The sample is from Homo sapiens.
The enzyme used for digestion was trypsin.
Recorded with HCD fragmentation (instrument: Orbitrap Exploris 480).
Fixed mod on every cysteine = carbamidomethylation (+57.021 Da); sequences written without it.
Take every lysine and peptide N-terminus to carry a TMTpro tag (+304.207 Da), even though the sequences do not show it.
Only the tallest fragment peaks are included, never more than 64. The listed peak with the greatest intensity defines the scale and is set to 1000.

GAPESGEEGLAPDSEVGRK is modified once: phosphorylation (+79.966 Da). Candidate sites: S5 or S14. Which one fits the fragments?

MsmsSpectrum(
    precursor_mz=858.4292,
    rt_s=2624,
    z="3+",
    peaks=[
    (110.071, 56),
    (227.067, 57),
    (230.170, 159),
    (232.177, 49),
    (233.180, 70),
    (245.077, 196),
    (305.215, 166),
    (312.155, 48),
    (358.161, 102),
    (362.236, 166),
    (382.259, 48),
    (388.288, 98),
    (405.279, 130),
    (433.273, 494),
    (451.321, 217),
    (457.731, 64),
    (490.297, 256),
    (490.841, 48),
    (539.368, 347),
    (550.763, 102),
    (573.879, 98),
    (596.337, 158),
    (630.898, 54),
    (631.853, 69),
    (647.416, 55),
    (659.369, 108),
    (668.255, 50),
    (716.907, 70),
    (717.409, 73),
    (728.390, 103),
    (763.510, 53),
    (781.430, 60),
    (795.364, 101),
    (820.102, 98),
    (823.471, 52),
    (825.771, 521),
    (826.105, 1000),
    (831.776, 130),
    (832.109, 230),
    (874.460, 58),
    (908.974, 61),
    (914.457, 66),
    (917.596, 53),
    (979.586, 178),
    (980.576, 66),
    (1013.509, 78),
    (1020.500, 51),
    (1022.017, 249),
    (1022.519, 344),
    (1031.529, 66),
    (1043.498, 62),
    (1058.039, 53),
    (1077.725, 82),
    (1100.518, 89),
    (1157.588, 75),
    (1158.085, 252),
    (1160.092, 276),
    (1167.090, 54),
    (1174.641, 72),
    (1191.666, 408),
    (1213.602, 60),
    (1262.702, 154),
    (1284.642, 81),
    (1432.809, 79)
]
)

The site is S5: GAPES[+79.9663]GEEGLAPDSEVGRK. A modification at S5 accounts for y6++ at 490.297, y6 at 979.586 and y8 at 1191.666, whereas one at S14 does not.

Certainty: 99%
Fragment assignments:
  826.105 precursor-H3PO4+++ isotope
  825.771 precursor-H3PO4+++
  433.273 b2
  1191.666 y8
  1022.519 y17-H3PO4++ isotope
  490.297 y6++
  1022.017 y17-H3PO4++
  451.321 y1
  979.586 y6
  305.215 tag ion
  362.236 b1
  596.337 y8++
  1262.702 y9
  405.279 a2
  659.369 b4
  728.390 b5-H3PO4
  1100.518 b9-H3PO4
  1284.642 b11-H3PO4
  1432.809 y11
  717.409 y11++ isotope
  1174.641 y8-NH3
  716.907 y11++
  631.853 y9++
  914.457 b7-H3PO4
  1043.498 b8-H3PO4
  908.974 y15-H3PO4++
  1213.602 b10-H3PO4
  781.430 y12++
  874.460 y14++
  647.416 y3-NH3
  763.510 y4
  382.259 y4++